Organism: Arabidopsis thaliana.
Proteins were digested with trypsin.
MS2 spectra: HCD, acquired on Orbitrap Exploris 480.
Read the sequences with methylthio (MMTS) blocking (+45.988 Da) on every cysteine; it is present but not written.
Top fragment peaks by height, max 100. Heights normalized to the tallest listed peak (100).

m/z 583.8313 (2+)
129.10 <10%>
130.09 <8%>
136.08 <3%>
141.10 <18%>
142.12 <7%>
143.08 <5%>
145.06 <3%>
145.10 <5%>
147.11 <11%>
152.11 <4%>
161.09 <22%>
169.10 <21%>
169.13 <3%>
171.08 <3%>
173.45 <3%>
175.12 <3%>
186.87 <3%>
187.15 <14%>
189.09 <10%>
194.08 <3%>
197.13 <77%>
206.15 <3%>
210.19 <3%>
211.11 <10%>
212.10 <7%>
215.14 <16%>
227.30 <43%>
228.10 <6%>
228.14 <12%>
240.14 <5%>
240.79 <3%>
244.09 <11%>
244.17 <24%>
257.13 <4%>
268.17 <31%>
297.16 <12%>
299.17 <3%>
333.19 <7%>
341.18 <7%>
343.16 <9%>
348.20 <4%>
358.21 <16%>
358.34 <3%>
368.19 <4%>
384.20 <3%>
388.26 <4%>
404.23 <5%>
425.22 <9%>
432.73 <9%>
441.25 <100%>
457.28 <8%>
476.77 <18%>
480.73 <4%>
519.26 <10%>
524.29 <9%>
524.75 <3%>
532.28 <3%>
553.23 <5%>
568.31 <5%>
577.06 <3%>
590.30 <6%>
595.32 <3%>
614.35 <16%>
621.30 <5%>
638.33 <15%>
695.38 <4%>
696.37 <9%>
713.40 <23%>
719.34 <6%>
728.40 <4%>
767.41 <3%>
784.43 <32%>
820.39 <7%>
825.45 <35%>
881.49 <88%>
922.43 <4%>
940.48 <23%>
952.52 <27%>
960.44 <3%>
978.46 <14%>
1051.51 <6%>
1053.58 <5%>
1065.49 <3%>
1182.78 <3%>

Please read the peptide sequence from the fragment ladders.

Precursor m/z = 583.8313, charge = 2+, neutral mass = 1165.648 Da.

y series from the C-terminal end, starting value H2O + H+ (19.018):
y1 147.11: +128.09 = K
y2 244.17: +97.06 = P
y3 358.21: +114.04 = N
y4 457.28: +99.07 = V
y6 713.40: +256.12 = a mass that would fit Q + Q
y7 784.43: +71.03 = A
y8 881.49: +97.06 = P
y9 952.52: +71.03 = A
The whole peptide (MH+) lies 214.14 above the last y ion, matching possibly L/I + T

The steps fix (214.14 Da)APA(256.12 Da)VNPK, where a mass stands for residues that they leave open.

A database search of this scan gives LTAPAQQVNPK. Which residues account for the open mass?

Gap 214.14 -> LT (214.132)
Gap 256.12 -> QQ (256.117)
The peptide's calculated mass is 1165.646 Da.

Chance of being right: 99%
Assignments: y1-18 129.10, y1-17 130.09, int. AP-28 141.10, y1 147.11, int. AP 169.10, a2 187.15, b2-18 197.13, int. NP 212.10, b2 215.14, int. QV 228.14, int. APA 240.14, y2 244.17, int. QQ 257.13, b3-18 268.17, int. PAQ 297.16, y3-17 341.18, y3 358.21, int. APAQ 368.19, y7-17(2+) 384.20, int. PAQQ 425.22, y8-17(2+) 432.73, y8(2+) 441.25, y4 457.28, y9(2+) 476.77, int. PAQQV 524.29, y5-17 568.31, int. PAQQVN 638.33, y6-17 696.37, y6 713.40, y7-17 767.41, y7 784.43, y8 881.49, y9 952.52